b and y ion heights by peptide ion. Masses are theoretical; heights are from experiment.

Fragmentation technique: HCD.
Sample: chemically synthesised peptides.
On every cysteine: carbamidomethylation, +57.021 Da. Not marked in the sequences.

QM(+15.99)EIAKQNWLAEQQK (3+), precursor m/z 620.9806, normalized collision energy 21
147.113 2 y1
275.171 2 y2
276.101 7 b2
302.158 3 y5++
358.701 8 y6++
403.230 3 y3
451.740 3 y7++
480.234 3 b8++
518.228 3 b4
532.273 16 y4
572.791 4 y9++
573.274 8 b9++
589.265 3 b5
603.310 100 y5
629.816 10 b10++
636.838 17 y10++
672.357 34 y11++
716.394 52 y6
728.899 8 y12++
793.420 30 y13++
902.473 8 y7

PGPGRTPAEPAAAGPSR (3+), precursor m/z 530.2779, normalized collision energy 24
155.081 15 b2
175.119 5 y1
252.134 1 b3
359.204 6 y3
363.698 100 y8++
367.701 4 b8++
416.225 21 y4
428.220 3 y9++
432.222 56 b9++
480.749 16 b10++
487.262 32 y5
516.267 42 b11++
551.786 29 b12++
558.299 25 y6
587.304 17 b13++
615.815 6 b14++
629.337 11 y7
717.876 33 y15++
726.389 25 y8
734.394 4 b8
746.387 27 y16++
863.437 34 b9

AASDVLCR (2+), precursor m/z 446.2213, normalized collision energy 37
143.081 56 b2
175.119 36 y1
230.114 5 b3
335.150 34 y2
345.140 4 b4
444.209 1 b5
448.234 82 y3
547.302 100 y4
557.293 2 b6
662.329 39 y5
749.361 76 y6
820.398 10 y7

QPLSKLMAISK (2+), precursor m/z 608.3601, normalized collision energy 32
147.113 56 y1
234.145 100 y2
339.203 4 b3
347.229 17 y3
418.266 19 y4
439.262 5 y8++
495.804 10 y9++
535.307 5 b10++
544.331 13 y10++
549.307 21 y5
662.391 32 y6
790.486 17 y7
877.518 24 y8
990.602 24 y9

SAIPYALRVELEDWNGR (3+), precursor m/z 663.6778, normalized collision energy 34
159.076 7 b2
175.119 5 y1
232.140 1 y2
272.160 3 b3
346.183 1 y3
532.263 13 y4
637.318 2 y10++
647.290 4 y5
693.860 4 y11++
729.378 22 y12++
729.385 22 b13++
776.332 2 y6
810.910 28 y13++
859.436 100 y14++
889.416 2 y7
907.957 1 b16++
915.979 3 y15++
1018.459 1 y8
1100.610 1 b10
1117.527 2 y9

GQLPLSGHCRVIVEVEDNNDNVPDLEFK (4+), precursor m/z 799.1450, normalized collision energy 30
147.113 11 y1
186.087 44 b2
294.181 16 y2
299.171 11 b3
326.171 4 y5++
374.697 15 y6++
423.224 3 y3
536.308 14 y4
651.335 11 y5
659.856 2 b12++
709.390 9 b13++
748.388 100 y6
773.912 12 b14++
823.446 7 b15++
847.456 10 y7
887.967 3 b16++
945.481 13 b17++
950.451 3 b9
961.499 13 y8
1002.502 8 b18++
1003.498 10 y26+++
1016.489 8 b27+++
1076.526 4 y9
1117.037 4 b20++
1174.058 4 b21++

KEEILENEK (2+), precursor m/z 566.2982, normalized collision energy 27
147.113 60 y1
258.145 29 b2
428.724 12 b7++
437.729 3 y7++
856.441 20 b7
874.452 100 y7
985.484 25 b8
1003.494 5 y8

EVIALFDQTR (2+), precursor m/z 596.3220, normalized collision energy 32
175.119 6 y1
229.118 50 b2
276.167 4 y2
333.664 2 y5++
342.202 17 b3
390.206 4 y6++
404.225 27 y3
413.239 13 b4
425.725 1 y7++
482.267 1 y8++
519.252 29 y4
526.324 1 b5
666.321 97 y5
779.405 74 y6
850.442 100 y7
963.526 49 y8
1062.594 1 y9

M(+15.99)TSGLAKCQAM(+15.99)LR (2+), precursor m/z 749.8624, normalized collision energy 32
175.119 35 y1
249.090 63 b2
393.144 21 b4
461.733 8 y7++
497.252 16 y8++
506.276 12 y4
582.305 18 y10++
625.821 73 y11++
634.334 24 y5
676.345 26 y12++
794.365 100 y6
922.460 79 y7
993.497 96 y8
1106.581 10 y9
1163.602 32 y10
1250.634 26 y11

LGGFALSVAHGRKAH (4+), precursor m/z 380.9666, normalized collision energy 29
156.077 41 y1
171.113 9 b2
178.108 2 y3++
227.114 6 y2
228.134 9 b3
235.802 1 y6+++
259.481 2 y7+++
284.669 9 y5++
292.503 3 y8+++
321.514 3 y9+++
353.199 46 y6++
355.209 2 y3
359.209 1 y10+++
375.203 6 b4
382.888 1 y11+++
388.717 74 y7++
431.911 1 y12+++
438.252 31 y8++
446.240 14 b5
481.768 100 y9++
511.310 1 y4
538.310 33 y10++
559.324 1 b6
568.331 23 y5
573.828 29 y11++
646.356 1 b7
647.362 2 y12++
647.873 1 b13++
705.390 11 y6
776.427 10 y7
875.496 1 y8
962.528 2 y9

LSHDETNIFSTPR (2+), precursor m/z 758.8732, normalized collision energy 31
175.119 2 y1
201.123 1 b2
272.172 10 y2
338.182 13 b3
373.219 5 y3
453.209 11 b4
460.251 11 y4
582.252 7 b5
607.320 24 y5
658.815 100 y11++
683.299 4 b6
702.331 31 y12++
720.404 8 y6
797.342 6 b7
834.447 16 y7
910.427 6 b8
935.495 26 y8
1057.495 2 b9
1064.537 32 y9
1144.527 1 b10
1179.564 64 y10
1245.575 1 b11
1316.623 4 y11
1403.655 2 y12